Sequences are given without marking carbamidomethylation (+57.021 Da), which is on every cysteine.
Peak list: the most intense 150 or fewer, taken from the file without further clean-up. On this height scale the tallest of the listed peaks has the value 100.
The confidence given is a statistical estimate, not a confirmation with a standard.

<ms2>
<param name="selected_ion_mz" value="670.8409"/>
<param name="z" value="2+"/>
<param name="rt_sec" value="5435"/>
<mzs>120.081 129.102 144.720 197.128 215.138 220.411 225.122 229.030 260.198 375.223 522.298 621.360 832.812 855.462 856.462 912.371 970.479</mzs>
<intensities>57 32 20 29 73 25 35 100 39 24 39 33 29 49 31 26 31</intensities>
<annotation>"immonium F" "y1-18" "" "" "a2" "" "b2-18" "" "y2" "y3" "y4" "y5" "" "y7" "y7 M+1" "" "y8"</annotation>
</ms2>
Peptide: ELQDSFVFDIK
Certainty: very high, 99%
Calculated monoisotopic mass: 1339.6660 Da
Precursor mass error: +0.9 ppm
Intensity explained: 66%
Protein match: GRB2-associated-binding protein 2 (GAB2, Q9UQC2)
Residues: 79-89
Protein's organism: Homo sapiens

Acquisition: Sample: Homo sapiens. Sample details: material: frontal cortex; clinical group: Alzheimer's disease. Enzyme used for proteolysis: trypsin. MS2 spectra: HCD, acquired on Orbitrap Eclipse.